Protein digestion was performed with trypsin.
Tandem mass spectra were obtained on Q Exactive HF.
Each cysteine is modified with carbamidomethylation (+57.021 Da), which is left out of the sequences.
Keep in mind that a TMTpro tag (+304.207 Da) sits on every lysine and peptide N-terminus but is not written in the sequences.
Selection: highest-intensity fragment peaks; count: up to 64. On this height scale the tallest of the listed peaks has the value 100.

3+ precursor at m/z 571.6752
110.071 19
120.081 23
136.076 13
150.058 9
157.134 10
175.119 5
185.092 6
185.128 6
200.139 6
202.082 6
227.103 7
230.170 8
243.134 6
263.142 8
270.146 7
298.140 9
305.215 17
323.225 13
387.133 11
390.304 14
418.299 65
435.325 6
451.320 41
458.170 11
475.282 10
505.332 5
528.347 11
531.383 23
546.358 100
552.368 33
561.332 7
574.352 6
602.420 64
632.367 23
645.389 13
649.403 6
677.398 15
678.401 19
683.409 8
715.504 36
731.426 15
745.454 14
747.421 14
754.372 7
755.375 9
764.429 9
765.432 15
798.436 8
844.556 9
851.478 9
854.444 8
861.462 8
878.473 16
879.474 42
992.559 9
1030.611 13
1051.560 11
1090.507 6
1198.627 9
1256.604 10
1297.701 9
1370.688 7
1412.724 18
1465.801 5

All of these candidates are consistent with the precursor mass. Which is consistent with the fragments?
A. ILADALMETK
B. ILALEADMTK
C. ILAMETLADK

ILALEADMTK, choice B. Matches among the b and y ions: 5 for A, 9 for B and 4 for C.

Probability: 99%
Labelled peaks: 305.215: cleaved tag; 390.304: a1; 418.299: b1; 451.320: y1; 531.383: b2; 552.368: y2; 602.420: b3; 683.409: y3; 715.504: b4; 798.436: y4; 1030.611: b7